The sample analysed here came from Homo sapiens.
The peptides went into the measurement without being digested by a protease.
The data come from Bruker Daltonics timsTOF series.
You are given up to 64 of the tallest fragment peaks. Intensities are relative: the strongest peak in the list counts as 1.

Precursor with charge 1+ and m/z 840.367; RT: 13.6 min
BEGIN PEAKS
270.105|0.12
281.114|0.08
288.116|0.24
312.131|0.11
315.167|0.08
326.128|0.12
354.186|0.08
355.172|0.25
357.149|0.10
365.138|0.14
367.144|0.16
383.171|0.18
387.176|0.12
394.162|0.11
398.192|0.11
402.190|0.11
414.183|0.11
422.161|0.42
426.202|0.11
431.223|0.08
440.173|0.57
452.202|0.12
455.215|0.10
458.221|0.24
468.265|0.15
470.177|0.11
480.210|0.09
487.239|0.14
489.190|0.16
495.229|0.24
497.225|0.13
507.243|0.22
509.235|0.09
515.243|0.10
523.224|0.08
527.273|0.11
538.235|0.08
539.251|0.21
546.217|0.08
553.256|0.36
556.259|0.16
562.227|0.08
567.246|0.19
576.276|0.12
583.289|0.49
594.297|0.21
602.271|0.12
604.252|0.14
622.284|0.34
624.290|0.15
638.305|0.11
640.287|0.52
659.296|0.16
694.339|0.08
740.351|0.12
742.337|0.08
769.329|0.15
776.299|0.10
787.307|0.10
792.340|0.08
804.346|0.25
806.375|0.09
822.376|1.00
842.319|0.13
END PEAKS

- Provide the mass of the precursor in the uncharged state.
  839.360 Da [(m/z − 1.00728) × 1].

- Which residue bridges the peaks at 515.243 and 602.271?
  It works out to 87.028, which fits serine (S) (residue mass 87.032).

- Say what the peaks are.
  326.128 y3 +SGY
440.173 y5 +GG
553.256 y6 +L
640.287 y7 +S
769.329 y8 +E
288.116 b3 +AES
458.221 b5 +LG
515.243 b6 +G
602.271 b7 +S
659.296 b8 +G
365.138 y4-18
422.161 y5-18
497.225 b6-18
487.239 a6
315.167 internal SLGG

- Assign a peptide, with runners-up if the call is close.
  AESLGGSGY - almost certain, 99%

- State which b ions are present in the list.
  b3, b5, b6, b7 and b8.

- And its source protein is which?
  Protein EFR3 homolog A (EFR3A, Q14156), residues 666 to 674.

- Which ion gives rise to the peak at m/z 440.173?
  The signal at m/z 440.173 corresponds to y5, namely the last 5 residues (GGSGY), charge 1+.